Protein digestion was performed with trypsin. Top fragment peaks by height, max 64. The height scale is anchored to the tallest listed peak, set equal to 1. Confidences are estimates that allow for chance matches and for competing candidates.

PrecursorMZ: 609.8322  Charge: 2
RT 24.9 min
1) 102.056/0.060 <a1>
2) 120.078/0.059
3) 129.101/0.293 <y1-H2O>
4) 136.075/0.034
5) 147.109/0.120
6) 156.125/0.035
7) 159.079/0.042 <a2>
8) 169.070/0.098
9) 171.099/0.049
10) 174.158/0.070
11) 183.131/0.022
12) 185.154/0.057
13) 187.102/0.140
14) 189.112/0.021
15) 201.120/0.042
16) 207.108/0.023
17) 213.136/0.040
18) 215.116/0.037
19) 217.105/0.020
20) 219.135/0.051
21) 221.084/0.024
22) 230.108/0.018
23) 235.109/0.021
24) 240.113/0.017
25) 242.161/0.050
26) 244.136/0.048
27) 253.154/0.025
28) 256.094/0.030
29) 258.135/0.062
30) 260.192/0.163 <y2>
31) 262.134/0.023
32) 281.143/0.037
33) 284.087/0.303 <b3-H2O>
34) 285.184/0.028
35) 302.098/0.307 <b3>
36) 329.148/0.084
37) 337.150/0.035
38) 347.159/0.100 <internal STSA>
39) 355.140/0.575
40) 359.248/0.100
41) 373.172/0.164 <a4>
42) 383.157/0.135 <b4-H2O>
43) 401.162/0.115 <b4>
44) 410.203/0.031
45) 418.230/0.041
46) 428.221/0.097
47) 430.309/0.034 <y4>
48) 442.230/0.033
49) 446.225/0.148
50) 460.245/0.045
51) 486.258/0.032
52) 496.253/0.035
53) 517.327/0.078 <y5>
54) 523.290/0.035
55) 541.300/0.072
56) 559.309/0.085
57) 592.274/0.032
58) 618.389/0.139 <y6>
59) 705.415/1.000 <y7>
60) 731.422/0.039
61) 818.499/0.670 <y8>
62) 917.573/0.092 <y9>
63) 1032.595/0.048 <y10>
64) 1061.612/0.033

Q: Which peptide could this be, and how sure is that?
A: EGDVISTSAVIK
Est. probability: 0.99